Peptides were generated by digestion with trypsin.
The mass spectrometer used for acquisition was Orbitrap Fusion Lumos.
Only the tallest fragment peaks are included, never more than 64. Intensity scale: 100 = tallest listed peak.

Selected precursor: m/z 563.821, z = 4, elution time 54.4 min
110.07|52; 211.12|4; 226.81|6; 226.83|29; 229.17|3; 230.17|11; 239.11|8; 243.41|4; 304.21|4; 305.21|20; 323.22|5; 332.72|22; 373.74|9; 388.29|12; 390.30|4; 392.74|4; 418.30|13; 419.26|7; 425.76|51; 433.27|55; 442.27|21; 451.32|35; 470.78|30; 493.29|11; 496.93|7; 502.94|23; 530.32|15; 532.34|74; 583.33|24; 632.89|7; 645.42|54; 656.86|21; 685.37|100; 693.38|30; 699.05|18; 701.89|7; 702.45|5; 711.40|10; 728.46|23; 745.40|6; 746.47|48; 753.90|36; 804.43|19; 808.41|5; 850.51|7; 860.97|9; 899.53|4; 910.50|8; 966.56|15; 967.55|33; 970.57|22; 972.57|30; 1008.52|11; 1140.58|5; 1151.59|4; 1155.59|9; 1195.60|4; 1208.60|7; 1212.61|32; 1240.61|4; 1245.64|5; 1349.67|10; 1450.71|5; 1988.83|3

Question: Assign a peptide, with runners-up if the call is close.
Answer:
* [+304.2071]-QVLTHGFTVDGQ[+0.9840]GRK[+304.2071] | highly likely

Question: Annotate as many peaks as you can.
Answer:
immonium H: 110.07
int TH-28: 211.12
int TH: 239.11
y(2)^2: 304.21
whole tag: 305.21
y(3)^2: 332.72
y(5)^2: 425.76
b(1): 433.27
b(5)^2: 442.27
y(1): 451.32
b(6)^2: 470.78
y(11)^3: 502.94
b(2): 532.34
y(8)^2: 583.33
b(3): 645.42
y(9)^2: 656.86
y(10)^2: 685.37
b(10)^2: 701.89
b(4)-18: 728.46
b(4): 746.47
y(11)^2: 753.90
y(12)^2: 804.43
y(5): 850.51
y(13)^2: 860.97
y(14)^2: 910.50